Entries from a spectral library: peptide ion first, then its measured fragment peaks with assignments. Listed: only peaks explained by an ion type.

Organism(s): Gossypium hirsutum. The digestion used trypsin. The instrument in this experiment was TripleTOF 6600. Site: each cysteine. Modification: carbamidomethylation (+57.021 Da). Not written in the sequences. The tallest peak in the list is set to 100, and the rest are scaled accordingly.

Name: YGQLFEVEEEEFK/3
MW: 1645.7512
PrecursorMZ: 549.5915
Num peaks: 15
120.08 29 immonium F
294.18 10 y2
349.15 26 b3
462.23 17 b4
552.27 10 y4
592.28 11 b5-NH3
609.30 21 b5
681.32 28 y5
738.34 56 b6
792.35 17 y6-H2O
810.36 100 y6
837.42 14 b7
909.42 21 y7
966.44 11 b8
1038.47 13 y8
Probability: 99%

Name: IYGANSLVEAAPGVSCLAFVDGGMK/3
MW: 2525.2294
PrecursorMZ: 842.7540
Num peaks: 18
155.08 13 internal PG
392.20 10 y4
507.22 14 y5
606.29 18 b6
719.34 100 y14(2+)
753.35 42 y7
818.45 13 b8
824.39 40 y8
937.47 19 y9
947.47 28 b9
1018.51 25 b10
1072.55 11 b11-NH3
1089.56 54 b11
1097.51 16 y10
1184.56 29 y11
1340.63 10 y13
1342.71 13 b14
1437.68 40 y14
Probability: 99%

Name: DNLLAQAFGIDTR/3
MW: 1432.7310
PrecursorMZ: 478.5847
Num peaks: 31
101.07 3 immonium Q
120.08 47 immonium F
200.10 6 internal AQ
202.08 2 a2
230.08 23 b2
271.14 2 internal AQA
276.17 19 y2
313.19 2 internal LAQ
315.17 3 a3
343.16 15 b3
391.20 20 y3
439.22 3 b4-NH3
445.23 2 y8-H2O(2+)
456.25 10 b4
489.74 3 y9(2+)
504.28 10 y4
510.25 3 b5-NH3
527.28 12 b5
561.30 100 y5
638.32 4 b6-NH3
655.34 21 b6
708.37 66 y6
709.36 3 b7-NH3
726.38 37 b7
779.41 20 y7
907.47 6 y8
930.46 4 b9
978.50 11 y9
1091.57 8 y10
1204.67 7 y11
1433.74 11 prec
Probability: 99%